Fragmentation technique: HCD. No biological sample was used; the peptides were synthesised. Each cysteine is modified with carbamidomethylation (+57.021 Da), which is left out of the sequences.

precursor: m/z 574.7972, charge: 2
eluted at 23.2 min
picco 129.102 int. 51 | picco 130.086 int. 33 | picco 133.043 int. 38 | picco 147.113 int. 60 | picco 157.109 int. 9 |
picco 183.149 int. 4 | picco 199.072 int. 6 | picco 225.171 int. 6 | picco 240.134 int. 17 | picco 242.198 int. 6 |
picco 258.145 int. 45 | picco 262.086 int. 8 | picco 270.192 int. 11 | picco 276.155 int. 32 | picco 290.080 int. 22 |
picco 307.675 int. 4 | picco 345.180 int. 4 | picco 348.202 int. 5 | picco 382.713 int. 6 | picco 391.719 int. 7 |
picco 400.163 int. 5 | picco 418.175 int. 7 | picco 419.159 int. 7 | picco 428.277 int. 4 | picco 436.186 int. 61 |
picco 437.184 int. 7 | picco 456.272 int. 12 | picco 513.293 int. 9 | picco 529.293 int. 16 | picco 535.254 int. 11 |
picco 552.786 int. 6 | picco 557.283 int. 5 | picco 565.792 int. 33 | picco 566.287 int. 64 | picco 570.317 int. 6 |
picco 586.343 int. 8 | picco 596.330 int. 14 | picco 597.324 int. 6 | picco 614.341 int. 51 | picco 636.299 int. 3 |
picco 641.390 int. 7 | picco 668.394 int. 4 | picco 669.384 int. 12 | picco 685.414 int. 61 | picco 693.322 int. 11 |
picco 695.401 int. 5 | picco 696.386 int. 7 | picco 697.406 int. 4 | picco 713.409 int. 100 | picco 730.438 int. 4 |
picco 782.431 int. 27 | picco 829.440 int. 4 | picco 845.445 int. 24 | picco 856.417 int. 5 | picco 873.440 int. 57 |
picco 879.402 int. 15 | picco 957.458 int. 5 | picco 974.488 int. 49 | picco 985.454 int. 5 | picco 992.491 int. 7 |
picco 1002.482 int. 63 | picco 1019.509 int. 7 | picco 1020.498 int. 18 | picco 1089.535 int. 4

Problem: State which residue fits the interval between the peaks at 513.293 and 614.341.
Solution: A residue mass of 101.048, that of threonine (T), matches the observed gap of 101.048.

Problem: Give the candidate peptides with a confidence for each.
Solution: RIWGTVCEK - 0.99

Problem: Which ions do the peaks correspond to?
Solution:
y1-H2O	129.10
y1-NH3	130.09
imm C(cam)	133.04
y1	147.11
a2	242.20
y2-H2O	258.15
internal CE-CO	262.09
b2	270.19
y2	276.16
internal CE	290.08
b5^2	307.68
b6-H2O^2	348.20
y3-H2O	418.18
y3-NH3	419.16
a3	428.28
y3	436.19
b3	456.27
b4	513.29
y4	535.25
parent-H2O^2	565.79
parent-NH3^2	566.29
a5	586.34
b5-H2O	596.33
b5	614.34
y5	636.30
a6	685.41
y6	693.32
b6-H2O	695.40
b6-NH3	696.39
b6	713.41
a7	845.45
b7-NH3	856.42
b7	873.44
y7	879.40
a8	974.49
b8-NH3	985.45
y8	992.49
b8	1002.48